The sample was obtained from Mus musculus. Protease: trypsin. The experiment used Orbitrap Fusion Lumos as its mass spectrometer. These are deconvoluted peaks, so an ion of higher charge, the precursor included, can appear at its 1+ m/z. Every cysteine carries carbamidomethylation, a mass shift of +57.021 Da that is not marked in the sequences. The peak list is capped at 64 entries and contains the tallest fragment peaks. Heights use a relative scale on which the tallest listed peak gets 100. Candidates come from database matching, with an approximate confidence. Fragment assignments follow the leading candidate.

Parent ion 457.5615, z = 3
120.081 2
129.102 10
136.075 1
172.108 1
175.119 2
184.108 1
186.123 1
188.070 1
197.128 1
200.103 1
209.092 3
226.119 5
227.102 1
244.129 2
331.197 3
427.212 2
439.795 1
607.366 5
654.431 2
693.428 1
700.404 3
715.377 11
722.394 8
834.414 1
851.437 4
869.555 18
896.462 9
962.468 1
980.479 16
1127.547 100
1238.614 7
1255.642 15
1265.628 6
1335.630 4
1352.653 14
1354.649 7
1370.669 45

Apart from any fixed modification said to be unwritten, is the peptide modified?
No modifications to list.

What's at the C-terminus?
It is arginine (R).

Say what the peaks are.
175.119 is y1, 607.366 is y4, 722.394 is y5, 851.437 is y6, 980.479 is y7, 1127.547 is y8, 1255.642 is y9, 244.129 is b2, 834.414 is y6-NH3, 962.468 is y7-H2O, 1238.614 is y9-NH3, 226.119 is b2-H2O, 227.102 is b2-NH3, 1370.669 is p, 120.081 is imm(F), 136.075 is imm(Y)

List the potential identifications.
DKFEEDRIYR
Certainty: 99%

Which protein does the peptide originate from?
Acetyl-CoA carboxylase 1 (Acaca, Q5SWU9), residues 1361 to 1370.

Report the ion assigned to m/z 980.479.
m/z 980.479, ion y7, the last 7 residues (EEDRIYR), charge 1+.

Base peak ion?
The peak at m/z 1127.547 is the ion y8, which here means the last 8 residues (FEEDRIYR), charge 1+.

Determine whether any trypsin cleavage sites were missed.
2 left uncut: after K2 and R7.